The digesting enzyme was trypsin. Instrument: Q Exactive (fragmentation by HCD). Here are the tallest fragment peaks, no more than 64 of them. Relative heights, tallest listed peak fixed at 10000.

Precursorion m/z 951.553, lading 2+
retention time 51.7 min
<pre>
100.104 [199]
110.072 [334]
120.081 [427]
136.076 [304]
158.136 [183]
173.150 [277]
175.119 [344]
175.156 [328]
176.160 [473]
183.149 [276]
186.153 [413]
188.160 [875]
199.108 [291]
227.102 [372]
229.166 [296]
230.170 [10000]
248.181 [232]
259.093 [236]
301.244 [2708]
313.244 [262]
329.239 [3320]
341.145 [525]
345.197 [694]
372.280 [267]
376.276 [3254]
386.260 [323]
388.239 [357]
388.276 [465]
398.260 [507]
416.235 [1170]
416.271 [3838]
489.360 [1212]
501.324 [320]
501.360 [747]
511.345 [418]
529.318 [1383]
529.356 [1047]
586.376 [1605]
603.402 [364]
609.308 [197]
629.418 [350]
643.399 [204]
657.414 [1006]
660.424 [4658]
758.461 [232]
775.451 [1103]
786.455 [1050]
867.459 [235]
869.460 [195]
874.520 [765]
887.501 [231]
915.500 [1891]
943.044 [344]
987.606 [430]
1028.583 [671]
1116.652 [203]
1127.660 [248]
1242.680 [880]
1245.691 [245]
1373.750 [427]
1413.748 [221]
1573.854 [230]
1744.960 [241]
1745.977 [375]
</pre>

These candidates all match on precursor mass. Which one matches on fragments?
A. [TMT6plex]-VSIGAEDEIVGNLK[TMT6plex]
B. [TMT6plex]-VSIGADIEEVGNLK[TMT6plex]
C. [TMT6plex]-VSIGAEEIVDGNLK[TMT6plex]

C
Matched fragment ions of the b and y series: 16 for A, 14 for B and 22 for C.

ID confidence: 99%
Fragment annotation: y1 at 376.276; y2 at 489.360; y3 at 603.402; y4 at 660.424; y5 at 775.451; y6 at 874.520; y7 at 987.606; y8 at 1116.652; y9 at 1245.691; y11 at 1373.750; y13 at 1573.854; b1 at 329.239; b2 at 416.271; b3 at 529.356; b4 at 586.376; b5 at 657.414; b6 at 786.455; b7 at 915.500; b8 at 1028.583; b9 at 1127.660; b10 at 1242.680; b12 at 1413.748; y4-NH3 at 643.399; b2-H2O at 398.260; b3-H2O at 511.345; a1 at 301.244; a2 at 388.276; a3 at 501.360; a5 at 629.418; a6 at 758.461; a7 at 887.501; prec-NH3^2 at 943.044; int EE at 259.093; cleaved tag at 230.170